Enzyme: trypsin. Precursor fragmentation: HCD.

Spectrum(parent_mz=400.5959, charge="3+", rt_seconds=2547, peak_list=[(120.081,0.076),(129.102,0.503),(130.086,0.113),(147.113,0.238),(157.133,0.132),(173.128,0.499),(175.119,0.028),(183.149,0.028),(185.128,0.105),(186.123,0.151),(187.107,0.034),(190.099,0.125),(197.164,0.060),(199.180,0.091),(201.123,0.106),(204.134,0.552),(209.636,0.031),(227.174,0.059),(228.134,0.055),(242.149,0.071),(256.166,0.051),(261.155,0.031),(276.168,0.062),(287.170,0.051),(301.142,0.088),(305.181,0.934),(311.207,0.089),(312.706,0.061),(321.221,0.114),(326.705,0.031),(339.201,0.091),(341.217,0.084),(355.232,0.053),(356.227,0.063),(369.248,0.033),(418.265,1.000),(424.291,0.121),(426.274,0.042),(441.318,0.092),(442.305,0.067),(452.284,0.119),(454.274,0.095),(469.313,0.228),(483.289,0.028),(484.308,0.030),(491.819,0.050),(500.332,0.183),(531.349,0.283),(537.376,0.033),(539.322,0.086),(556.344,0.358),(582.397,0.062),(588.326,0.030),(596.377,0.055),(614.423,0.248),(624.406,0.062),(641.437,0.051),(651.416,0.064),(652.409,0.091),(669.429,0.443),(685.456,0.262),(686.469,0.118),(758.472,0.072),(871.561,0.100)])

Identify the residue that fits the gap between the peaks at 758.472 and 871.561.
The gap is 113.089, which matches leucine or isoleucine (L/I), residue mass 113.084.

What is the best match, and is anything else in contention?
TVKLNLLITGK 0.99

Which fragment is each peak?
418.27 y4 | 305.18 y3 | 204.13 y2 | 129.10 y1-H2O | 173.13 a2 | 669.43 b6 | 556.34 b5 | 531.35 y5 | 147.11 y1 | 469.31 int KLNL | 500.33 y9²⁺ | 186.12 y2-H2O | 424.29 b4-H2O | 130.09 y1-NH3 | 201.12 b2 | 871.56 y8 | 199.18 int LL-CO | 311.21 b3-H2O | 539.32 b5-NH3 | 341.22 int LNL | 758.47 y7 | 442.31 b4 | 651.42 b6-H2O | 356.23 int KLN | 227.17 int LL | 228.13 int LN | 287.17 y3-H2O | 641.44 a6 | 491.82 y9-NH3²⁺ | 187.11 y2-NH3 | 326.71 b6-NH3²⁺ | 209.64 y4²⁺

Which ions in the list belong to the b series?
b2, b4, b5 and b6.

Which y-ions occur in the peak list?
y1, y2, y3, y4, y5, y7, y8 and y9.